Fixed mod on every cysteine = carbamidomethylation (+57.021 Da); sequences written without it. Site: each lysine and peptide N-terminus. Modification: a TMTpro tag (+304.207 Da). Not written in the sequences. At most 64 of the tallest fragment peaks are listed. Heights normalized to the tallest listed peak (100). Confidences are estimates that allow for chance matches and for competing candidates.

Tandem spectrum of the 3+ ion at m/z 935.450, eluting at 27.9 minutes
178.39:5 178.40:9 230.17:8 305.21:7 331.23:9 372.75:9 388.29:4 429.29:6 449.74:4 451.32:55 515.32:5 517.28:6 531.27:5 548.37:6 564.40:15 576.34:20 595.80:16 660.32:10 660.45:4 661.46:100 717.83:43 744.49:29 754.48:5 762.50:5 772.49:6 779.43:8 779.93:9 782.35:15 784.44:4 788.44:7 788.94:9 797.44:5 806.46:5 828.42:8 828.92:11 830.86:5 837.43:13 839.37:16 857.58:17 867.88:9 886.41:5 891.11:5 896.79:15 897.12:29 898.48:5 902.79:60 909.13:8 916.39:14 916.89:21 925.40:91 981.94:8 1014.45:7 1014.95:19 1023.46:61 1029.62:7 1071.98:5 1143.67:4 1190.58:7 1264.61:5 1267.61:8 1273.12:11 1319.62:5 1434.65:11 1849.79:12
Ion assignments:
661.46: y3
925.40: b13 2+
1023.46: b15-H3PO4 2+
902.79: precursor-H3PO4 3+
451.32: y1
717.83: b9 2+
744.49: y4-H3PO4
916.89: b13-NH3 2+
576.34: b2
857.58: y5-H3PO4
595.80: b7 2+
839.37: b11 2+
564.40: y2
782.35: b10 2+
916.39: b13-H2O 2+
1849.79: b13
1434.65: b9
660.32: b8 2+
331.23: y3 2+
372.75: y4-H3PO4 2+
867.88: b12 2+
981.94: b14 2+
305.21: whole tag
1190.58: b7
1029.62: y7-H3PO4
429.29: y5-H3PO4 2+
515.32: y7-H3PO4 2+
1071.98: b16-H3PO4 2+
531.27: b6 2+
1319.62: b8
898.48: b5
830.86: b11-NH3 2+
784.44: b4
1143.67: y8-H3PO4
449.74: b5 2+
Sequences that fit:
* RDHANYEEDENGDIT[+79.9663]PIK 0.99
PTMs: phosphorylation on T15
Elemental formula: C104[13C]14H185N28[15N]4O44P
Calculated monoisotopic mass: 2803.3311 Da
Matched intensity: 74%
Cleavages seen: 15 of 17
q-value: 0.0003
Protein match: M-phase phosphoprotein 6 (MPHOSPH6, Q99547)
Organism: Homo sapiens
Precursor neutral mass: 2803.328 Da

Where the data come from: Sample from Homo sapiens. Sample conditions: extract: phosphopeptide enrichment (Fe-NTA). Protein cleavage by trypsin. Acquired on Orbitrap Fusion Lumos with HCD.